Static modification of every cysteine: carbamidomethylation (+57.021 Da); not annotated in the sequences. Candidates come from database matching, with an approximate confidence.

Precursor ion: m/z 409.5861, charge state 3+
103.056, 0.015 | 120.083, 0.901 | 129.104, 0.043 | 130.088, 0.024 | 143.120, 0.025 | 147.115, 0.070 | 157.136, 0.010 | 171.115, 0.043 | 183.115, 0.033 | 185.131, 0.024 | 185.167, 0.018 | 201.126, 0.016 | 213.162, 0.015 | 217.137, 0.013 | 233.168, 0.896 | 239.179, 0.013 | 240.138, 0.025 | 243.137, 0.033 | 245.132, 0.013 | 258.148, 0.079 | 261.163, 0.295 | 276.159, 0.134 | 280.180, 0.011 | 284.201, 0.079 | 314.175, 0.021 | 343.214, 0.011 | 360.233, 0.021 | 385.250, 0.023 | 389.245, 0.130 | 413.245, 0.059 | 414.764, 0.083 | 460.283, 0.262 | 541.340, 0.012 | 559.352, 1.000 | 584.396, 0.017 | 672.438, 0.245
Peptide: EVAVPFLKPAR
Conf.: 50%
Close rivals: something unlisted (confidence 50%)
Measured neutral mass: 1225.736 Da
Explained peaks:
120.083: imm. F
201.126: a2
343.214: y3
414.764: y7++
584.396: y5

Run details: The sample: material: bacterial cells; medium: meat simulation medium; time: exponential growth phase. Protease: trypsin. The peptide ions were fragmented by HCD; the mass spectrometer was Q Exactive HF-X.